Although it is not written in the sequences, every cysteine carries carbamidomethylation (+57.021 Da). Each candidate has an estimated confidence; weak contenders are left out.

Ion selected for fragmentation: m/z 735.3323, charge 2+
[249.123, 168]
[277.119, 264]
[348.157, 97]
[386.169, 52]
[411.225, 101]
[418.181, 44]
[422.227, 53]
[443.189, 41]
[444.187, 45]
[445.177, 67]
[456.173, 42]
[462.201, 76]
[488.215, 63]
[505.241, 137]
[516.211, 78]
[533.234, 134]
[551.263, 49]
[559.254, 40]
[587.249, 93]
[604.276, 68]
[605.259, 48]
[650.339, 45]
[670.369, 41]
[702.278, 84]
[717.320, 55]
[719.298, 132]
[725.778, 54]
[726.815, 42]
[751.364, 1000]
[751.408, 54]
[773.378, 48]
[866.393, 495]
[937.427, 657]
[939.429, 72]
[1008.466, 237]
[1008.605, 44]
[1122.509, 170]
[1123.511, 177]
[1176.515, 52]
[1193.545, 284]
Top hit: FEANAADPNEYTK, probability 0.99
Theoretical neutral mass: 1468.6470 Da | Precursor error: +2.0 ppm | Share of listed intensity explained: 87% | Backbone bonds with an ion: 7 of 12 | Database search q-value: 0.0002 | From protein: T-complex protein 11-like protein 1 (EDS130_LOCUS9611, A0A813ZEF0) | Position in protein: 158-170 | Order not fixed by the main ion series: F1-E2, P8-E10, Y11-K13
What each peak is:
[249.123, 168] a2
[277.119, 264] b2
[348.157, 97] b3
[386.169, 52] int(EANA)
[411.225, 101] y3
[418.181, 44] unknown
[422.227, 53] unknown
[443.189, 41] unknown
[444.187, 45] b4-H2O
[445.177, 67] b4-NH3
[456.173, 42] int(DPNE)
[462.201, 76] b4
[488.215, 63] unknown
[505.241, 137] a5
[516.211, 78] b5-NH3
[533.234, 134] b5
[551.263, 49] unknown
[559.254, 40] unknown
[587.249, 93] b6-NH3
[604.276, 68] b6
[605.259, 48] int(PNEYT)
[650.339, 45] unknown
[670.369, 41] unknown
[702.278, 84] b7-NH3
[717.320, 55] unknown
[719.298, 132] b7
[725.778, 54] unknown
[726.815, 42] precursor-NH3^2
[751.364, 1000] y6
[751.408, 54] unknown
[773.378, 48] unknown
[866.393, 495] y7
[937.427, 657] y8
[939.429, 72] unknown
[1008.466, 237] y9
[1008.605, 44] unknown
[1122.509, 170] y10
[1123.511, 177] y10+i
[1176.515, 52] y11-NH3
[1193.545, 284] y11

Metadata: In terms of species, the sample is from Adineta vaga. Sample details: material: whole animal soluble protein extract. The protein sample was treated with trypsin for digestion. The experiment used timsTOF Pro as its mass spectrometer.